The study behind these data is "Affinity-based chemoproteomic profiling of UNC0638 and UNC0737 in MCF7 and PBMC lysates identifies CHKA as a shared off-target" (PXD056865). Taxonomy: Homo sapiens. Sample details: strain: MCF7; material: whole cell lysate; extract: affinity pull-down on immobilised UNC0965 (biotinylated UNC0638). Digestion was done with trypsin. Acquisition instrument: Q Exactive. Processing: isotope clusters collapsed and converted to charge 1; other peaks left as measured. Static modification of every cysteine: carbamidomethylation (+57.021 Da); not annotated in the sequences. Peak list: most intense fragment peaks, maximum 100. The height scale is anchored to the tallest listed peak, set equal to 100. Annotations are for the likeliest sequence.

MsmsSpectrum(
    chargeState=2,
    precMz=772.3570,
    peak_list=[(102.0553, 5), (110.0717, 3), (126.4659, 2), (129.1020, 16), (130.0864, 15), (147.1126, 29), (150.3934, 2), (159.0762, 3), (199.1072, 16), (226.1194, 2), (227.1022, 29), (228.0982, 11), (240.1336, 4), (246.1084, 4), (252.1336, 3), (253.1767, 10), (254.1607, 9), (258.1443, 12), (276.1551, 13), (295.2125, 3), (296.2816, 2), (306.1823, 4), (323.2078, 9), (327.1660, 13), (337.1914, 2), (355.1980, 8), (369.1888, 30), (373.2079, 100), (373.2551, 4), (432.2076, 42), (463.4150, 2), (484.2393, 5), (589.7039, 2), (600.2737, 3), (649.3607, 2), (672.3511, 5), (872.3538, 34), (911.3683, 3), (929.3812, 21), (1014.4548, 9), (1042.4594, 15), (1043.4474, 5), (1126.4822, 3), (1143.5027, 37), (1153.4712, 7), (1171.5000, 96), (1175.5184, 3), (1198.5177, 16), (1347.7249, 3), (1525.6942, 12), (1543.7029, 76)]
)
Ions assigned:
102.0553	immonium E
129.1020	y1-H2O
130.0864	y1-NH3
147.1126	y1
199.1072	int. EP-CO
227.1022	int. EP
254.1607	b2
258.1443	y2-H2O
276.1551	y2
355.1980	y3-H2O
369.1888	b3
373.2079	y3
484.2393	y4-H2O
672.3511	y6
872.3538	b7
911.3683	b8-H2O
929.3812	b8
1042.4594	b9
1143.5027	a10
1171.5000	b10
1175.5184	y10
1543.7029	precursor
Putative peptide: RPDQMEDGLEPEK
Est. probability: 99%
Chemical formula: C63H102N18O25S | Mass error: +0.7 ppm | Intensity explained: 75% | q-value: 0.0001 | Neutral mass: 1542.699 Da | Order taken from the database: R1-P2, Q4-D7